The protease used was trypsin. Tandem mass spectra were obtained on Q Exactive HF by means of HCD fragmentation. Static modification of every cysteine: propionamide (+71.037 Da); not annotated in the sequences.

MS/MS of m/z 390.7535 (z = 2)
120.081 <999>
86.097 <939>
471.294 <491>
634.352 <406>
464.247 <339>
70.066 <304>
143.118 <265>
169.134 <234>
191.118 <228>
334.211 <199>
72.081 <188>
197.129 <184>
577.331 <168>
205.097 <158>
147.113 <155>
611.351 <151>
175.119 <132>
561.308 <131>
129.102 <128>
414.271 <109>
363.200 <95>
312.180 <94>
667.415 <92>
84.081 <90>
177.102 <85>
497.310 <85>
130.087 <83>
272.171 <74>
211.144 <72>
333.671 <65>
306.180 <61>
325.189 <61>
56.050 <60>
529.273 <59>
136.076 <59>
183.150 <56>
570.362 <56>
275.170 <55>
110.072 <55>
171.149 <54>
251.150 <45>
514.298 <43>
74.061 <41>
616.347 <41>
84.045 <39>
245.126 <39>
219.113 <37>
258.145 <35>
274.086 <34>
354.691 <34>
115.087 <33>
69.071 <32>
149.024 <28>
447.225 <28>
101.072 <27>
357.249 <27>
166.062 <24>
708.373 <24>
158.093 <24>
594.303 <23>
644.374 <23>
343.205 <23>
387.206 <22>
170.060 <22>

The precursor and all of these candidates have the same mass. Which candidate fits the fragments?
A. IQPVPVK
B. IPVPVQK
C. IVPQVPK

Which one? B, IPVPVQK.

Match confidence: confident
Peak identities: 70.066 (Imm-P) | 72.081 (Imm-V) | 84.045 (Imm-Q-NH3) | 84.081 (Imm-K-NH3) | 86.097 (Imm-L/I) | 101.072 (Imm-Q) | 129.102 (y1-H2O) | 130.087 (y1-NH3) | 147.113 (y1) | 183.150 (a2) | 211.144 (b2) | 258.145 (y2-NH3) | 275.170 (y2) | 325.189 (int PVQ) | 334.211 (y6++) | 471.294 (y4) | 570.362 (y5) | 667.415 (y6)